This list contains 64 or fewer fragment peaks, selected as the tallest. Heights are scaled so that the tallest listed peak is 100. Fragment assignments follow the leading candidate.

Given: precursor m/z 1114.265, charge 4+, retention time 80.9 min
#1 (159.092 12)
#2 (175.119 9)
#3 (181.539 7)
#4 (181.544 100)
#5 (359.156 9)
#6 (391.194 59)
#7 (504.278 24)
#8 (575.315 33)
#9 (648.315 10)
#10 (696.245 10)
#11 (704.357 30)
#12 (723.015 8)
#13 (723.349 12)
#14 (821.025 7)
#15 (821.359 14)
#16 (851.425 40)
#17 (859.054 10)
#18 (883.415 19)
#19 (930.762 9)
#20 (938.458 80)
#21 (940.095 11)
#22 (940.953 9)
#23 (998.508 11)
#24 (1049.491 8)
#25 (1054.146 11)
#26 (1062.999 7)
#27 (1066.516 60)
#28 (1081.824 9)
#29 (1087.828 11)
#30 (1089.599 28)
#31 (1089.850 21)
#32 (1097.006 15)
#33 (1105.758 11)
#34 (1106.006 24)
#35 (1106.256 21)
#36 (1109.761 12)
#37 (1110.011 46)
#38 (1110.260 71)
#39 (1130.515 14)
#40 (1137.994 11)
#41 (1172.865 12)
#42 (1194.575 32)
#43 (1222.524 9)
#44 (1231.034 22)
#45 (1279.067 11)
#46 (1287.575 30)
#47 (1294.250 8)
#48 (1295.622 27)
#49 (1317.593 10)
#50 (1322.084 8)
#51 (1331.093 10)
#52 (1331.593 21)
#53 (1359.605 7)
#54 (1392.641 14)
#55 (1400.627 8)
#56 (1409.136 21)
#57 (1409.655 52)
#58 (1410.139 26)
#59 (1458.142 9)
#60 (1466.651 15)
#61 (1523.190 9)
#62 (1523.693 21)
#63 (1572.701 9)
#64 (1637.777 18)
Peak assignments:
m/z 175.119: y1 +R
m/z 391.194: y3 +SE
m/z 504.278: y4 +L
m/z 575.315: y5 +A
m/z 704.357: y6 +E
m/z 851.425: y7 +F
m/z 938.458: y8 +S
m/z 1066.516: y9 +Q
m/z 1194.575: y10 +Q
m/z 1295.622: y11 +T
m/z 648.315: y11(2+)
m/z 1409.655: y12 +N
m/z 1637.777: y14 +DI
m/z 940.953: y17(2+) +SGV
m/z 998.508: b9
m/z 883.415: b15(2+)
m/z 1137.994: b20(2+)
m/z 1231.034: b21(2+) +W
m/z 821.025: b21(3+)
m/z 1287.575: b22(2+) +L
m/z 1331.093: b23(2+) +S
m/z 1359.605: b24(2+) +G
m/z 1409.136: b25(2+) +V
m/z 1466.651: b26(2+) +D
m/z 1523.190: b27(2+) +I
m/z 1172.865: b31(3+)
m/z 1317.593: b35(3+)
m/z 1049.491: y9-NH3
m/z 1392.641: y12-NH3
m/z 1222.524: b21-NH3(2+)
m/z 1279.067: b22-NH3(2+)
m/z 1322.084: b23-H2O(2+)
m/z 1400.627: b25-NH3(2+)
m/z 1458.142: b26-NH3(2+)
m/z 1109.761: precursor-H2O(4+)
m/z 1110.011: precursor-NH3(4+)
m/z 359.156: internal SGVD
m/z 696.245: internal PGFGC(+47.98)W
m/z 159.092: imm. W
m/z 821.359: b21(3+) isotope
m/z 1110.260: precursor-NH3(4+) isotope
m/z 1331.593: b23(2+) isotope
m/z 1523.693: b27(2+) isotope
Shortlist:
#1 QTGRPEMVVGWYHSHPGFGC(+47.98)WLSGVDINTQQSFEALSER 0.80

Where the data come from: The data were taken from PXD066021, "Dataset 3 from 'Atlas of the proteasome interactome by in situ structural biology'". Sample species: Homo sapiens. Protein digestion was performed with trypsin. The instrument was Orbitrap Eclipse.